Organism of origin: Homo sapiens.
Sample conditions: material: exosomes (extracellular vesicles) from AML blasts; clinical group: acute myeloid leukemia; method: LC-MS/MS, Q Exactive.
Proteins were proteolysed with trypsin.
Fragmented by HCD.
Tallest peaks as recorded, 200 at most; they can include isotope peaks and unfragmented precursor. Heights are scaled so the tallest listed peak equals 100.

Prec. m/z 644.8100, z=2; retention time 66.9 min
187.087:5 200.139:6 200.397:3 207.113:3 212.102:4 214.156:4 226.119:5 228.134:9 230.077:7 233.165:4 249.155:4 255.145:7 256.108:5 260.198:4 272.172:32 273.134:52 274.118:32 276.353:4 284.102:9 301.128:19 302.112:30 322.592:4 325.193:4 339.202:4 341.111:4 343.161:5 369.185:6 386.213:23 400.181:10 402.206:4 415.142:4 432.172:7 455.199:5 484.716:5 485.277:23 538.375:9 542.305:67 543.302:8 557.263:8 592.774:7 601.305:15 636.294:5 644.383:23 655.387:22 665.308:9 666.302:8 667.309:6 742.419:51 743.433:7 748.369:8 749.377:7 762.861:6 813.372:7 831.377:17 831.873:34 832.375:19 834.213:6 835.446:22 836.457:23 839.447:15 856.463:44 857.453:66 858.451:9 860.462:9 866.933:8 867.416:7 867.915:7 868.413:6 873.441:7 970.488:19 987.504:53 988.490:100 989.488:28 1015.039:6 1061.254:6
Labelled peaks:
272.17,y2
386.21,y3
485.28,y4
542.31,y5
655.39,y6
742.42,y7
857.45,y8
988.49,y9
301.13,b2
432.17,b3
255.15,y2-NH3
369.19,y3-NH3
839.45,y8-H2O
970.49,y9-H2O
284.10,b2-NH3
415.14,b3-NH3
273.13,a2
636.29,p-NH3(2+)
212.10,NP internal
858.45,y8 isotope
989.49,y9 isotope
Rank 1: NWMN[+0.9840]SLGVNPR, probability 80%; or NWMNSLGVNPR via the M+1 peak, probability 15%; or N[+0.9840]WMNSLGVNPR, probability 5%
Observed mass: 1287.605 Da